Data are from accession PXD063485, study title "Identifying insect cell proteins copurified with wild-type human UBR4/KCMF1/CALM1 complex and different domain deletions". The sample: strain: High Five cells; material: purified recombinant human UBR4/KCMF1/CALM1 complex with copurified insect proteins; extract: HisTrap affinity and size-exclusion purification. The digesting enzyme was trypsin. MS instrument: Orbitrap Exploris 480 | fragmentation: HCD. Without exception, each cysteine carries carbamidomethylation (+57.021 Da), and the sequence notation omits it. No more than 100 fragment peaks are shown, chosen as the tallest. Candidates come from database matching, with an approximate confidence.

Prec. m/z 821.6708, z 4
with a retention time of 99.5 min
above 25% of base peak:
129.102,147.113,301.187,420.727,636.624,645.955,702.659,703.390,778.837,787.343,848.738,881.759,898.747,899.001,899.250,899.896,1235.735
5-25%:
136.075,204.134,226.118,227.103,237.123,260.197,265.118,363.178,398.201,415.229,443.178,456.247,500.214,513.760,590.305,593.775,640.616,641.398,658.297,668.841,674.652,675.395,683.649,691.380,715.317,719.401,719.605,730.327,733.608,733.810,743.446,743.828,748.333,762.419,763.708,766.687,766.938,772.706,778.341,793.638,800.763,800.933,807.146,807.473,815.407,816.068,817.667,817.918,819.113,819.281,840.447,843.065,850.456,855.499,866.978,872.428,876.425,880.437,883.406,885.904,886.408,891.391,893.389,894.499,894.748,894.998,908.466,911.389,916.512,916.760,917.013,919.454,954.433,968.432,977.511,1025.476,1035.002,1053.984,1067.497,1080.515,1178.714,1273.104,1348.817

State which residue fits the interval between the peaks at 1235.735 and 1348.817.
The interval measures 113.082 and matches leucine or isoleucine (L/I), residue mass 113.084.

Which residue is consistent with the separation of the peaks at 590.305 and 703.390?
The gap is 113.085, which matches leucine or isoleucine (L/I), residue mass 113.084.

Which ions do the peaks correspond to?
147.11 = y(1) +K, 204.13 = y(2) +G, 301.19 = y(3) +P, 415.23 = y(4) +N, 641.40 = y(6) +LL, 855.50 = y(8) +DV, 1178.71 = y(11) +PLL, 1235.74 = y(12) +G, 1348.82 = y(13) +L, 743.45 = y(14)(2+) +H, 807.47 = y(15)(2+) +Q, 815.41 = y(23)(3+), 590.31 = b(6), 703.39 = b(7) +I, 840.45 = b(8) +H, 420.73 = b(8)(2+), 456.25 = b(9)(2+) +A, 513.76 = b(10)(2+) +D, 593.78 = b(11)(2+) +C, 658.30 = b(12)(2+) +E, 715.32 = b(13)(2+) +N, 743.83 = b(14)(2+) +G, 787.34 = b(15)(2+) +S, 899.90 = b(17)(2+) +PQ, 968.43 = b(18)(2+) +H, 645.96 = b(18)(3+), 683.65 = b(19)(3+) +L, 702.66 = b(20)(3+) +G, 772.71 = b(22)(3+) +PL, 848.74 = b(24)(3+) +LD, 881.76 = b(25)(3+) +V, 919.45 = b(26)(3+) +L, 129.10 = y(1)-H2O, 398.20 = y(4)-NH3, 778.34 = b(15)-H2O(2+), 778.84 = b(15)-NH3(2+), 891.39 = b(17)-NH3(2+), 675.40 = a(7), 226.12 = int(PQ), 363.18 = int(PQH), 136.08 = imm Y

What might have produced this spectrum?
RGAAAYIHADCENGSPQHLGPLLDVLLNPGK
Confidence: near certain, 99%